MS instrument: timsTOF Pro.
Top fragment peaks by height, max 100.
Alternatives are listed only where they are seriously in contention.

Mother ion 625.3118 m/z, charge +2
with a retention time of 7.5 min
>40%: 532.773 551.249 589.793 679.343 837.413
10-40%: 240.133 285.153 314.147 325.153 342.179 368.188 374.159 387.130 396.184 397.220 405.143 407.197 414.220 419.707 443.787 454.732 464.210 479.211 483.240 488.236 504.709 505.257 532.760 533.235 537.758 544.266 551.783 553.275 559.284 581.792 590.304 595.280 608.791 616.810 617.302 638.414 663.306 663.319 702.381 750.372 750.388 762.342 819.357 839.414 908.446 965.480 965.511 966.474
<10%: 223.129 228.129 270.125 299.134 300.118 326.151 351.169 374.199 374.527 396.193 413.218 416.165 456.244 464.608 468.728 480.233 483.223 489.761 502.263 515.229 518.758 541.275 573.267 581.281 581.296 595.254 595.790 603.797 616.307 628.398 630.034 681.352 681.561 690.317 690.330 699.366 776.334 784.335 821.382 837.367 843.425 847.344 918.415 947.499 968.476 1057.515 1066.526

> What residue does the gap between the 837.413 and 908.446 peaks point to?
gap=71.033; residue=alanine (A); residue mass=71.037

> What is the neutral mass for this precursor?
Neutral mass: 1248.609 Da; formula: (m/z − 1.00728) × 2.

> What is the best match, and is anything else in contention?
ANVGASAKSGMEK
Confidence in the match: 99%

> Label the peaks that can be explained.
- b3, 285.153
- b4-17, 325.153
- b4, 342.179
- b5-17, 396.184
- internal-SGME, 405.143
- y3, 407.197
- b5, 413.218
- y9^2+, 454.732
- y4, 464.210
- b6-17, 483.223
- y10^2+, 483.240
- y11^2+, 532.773
- y5-18, 533.235
- y5, 551.249
- b7-18, 553.275
- y12-17^2+, 581.281
- y12^2+, 589.793
- precursor-18^2+, 616.307
- precursor-17^2+, 616.810
- y6, 679.343
- b8, 699.366
- y7, 750.388
- y8, 837.413
- b10, 843.425
- y9, 908.446
- y10, 965.480

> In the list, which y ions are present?
y3, y4, y5, y6, y7, y8, y9, y10, y11 and y12.

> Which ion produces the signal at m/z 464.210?
The ion y4 gives the peak at m/z 464.210; it corresponds to the last 4 residues (GMEK), charge 1+.

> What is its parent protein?
LEA 4 protein (LOC101506718, E7BSD7, Cicer arietinum), residues 16 to 28; the same sequence is also encoded elsewhere (other genes: 1).